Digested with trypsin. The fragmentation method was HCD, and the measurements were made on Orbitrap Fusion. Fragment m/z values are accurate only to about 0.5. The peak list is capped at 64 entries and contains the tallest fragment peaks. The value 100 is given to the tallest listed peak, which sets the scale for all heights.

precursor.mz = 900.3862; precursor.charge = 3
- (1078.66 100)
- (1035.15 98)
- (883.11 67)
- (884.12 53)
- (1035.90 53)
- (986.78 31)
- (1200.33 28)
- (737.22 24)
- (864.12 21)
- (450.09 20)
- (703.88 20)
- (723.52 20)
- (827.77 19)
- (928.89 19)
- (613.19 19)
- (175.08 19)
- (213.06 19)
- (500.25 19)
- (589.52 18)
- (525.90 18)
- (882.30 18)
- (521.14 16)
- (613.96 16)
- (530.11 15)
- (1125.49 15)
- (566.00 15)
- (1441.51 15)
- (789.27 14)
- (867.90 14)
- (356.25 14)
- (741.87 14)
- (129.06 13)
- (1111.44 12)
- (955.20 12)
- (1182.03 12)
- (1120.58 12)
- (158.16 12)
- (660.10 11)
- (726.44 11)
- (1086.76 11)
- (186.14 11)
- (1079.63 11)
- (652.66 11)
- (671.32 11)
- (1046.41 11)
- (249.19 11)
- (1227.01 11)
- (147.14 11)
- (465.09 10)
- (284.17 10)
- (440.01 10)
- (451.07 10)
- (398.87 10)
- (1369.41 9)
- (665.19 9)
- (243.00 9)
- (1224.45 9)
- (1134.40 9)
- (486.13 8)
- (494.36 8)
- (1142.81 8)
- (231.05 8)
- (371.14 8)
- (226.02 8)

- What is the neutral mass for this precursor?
  2698.137 Da, from (m/z − 1.00728) × 3.

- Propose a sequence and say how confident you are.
  ETANQSPDSTEVAEEKMDSEASESK
Posterior probability: 99%
Not ruled out: none in contention

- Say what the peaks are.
  129.06 y1-H2O | 147.14 y1 | 213.06 b2-H2O | 226.02 y4^2+ | 231.05 b2 | 450.09 y4 | 521.14 y5 | 613.19 b6-H2O | 737.22 y7 | 928.89 y17^2+ | 986.78 y18^2+ | 1035.15 y19^2+ | 1078.66 y20^2+ | 1111.44 y10 | 1125.49 b21^2+ | 1142.81 y21^2+ | 1224.45 b23-H2O^2+ | 1369.41 y12 | 1441.51 b14-H2O

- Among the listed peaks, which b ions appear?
  b2 and b21.

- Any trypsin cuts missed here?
  Yes, 1: after K16.

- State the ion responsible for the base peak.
  It is y20^2+ at m/z 1078.66: the last 20 residues (SPDSTEVAEEKMDSEASESK), charge 2+.

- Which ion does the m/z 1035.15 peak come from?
  m/z 1035.15 = y19^2+; the last 19 residues (PDSTEVAEEKMDSEASESK), charge 2+.